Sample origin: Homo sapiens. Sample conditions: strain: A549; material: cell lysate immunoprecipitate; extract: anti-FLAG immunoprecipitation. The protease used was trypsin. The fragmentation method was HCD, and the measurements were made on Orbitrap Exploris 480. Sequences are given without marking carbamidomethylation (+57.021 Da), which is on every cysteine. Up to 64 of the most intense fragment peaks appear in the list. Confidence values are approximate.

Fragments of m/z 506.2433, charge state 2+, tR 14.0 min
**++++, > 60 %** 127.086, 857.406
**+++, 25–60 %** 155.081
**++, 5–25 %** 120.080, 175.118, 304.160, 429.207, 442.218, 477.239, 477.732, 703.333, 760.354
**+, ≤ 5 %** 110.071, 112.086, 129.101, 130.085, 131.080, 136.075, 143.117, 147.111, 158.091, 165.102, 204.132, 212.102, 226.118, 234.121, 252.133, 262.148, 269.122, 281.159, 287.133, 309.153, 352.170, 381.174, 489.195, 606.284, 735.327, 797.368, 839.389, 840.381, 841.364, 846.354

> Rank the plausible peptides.
GPPGPESQSR
Est. probability: 0.99
Also possible: nothing close

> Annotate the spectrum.
175.118 is y1, 262.148 is y2, 477.239 is y4, 606.284 is y5, 703.333 is y6, 352.170 is y6 2+, 760.354 is y7, 857.406 is y8, 429.207 is y8 2+, 477.732 is y9 2+, 155.081 is b2, 252.133 is b3, 309.153 is b4, 158.091 is y1-NH3, 839.389 is y8-H2O, 840.381 is y8-NH3, 234.121 is b3-H2O, 127.086 is a2, 281.159 is a4, 381.174 is PGPE internal, 112.086 is imm(R-NH3)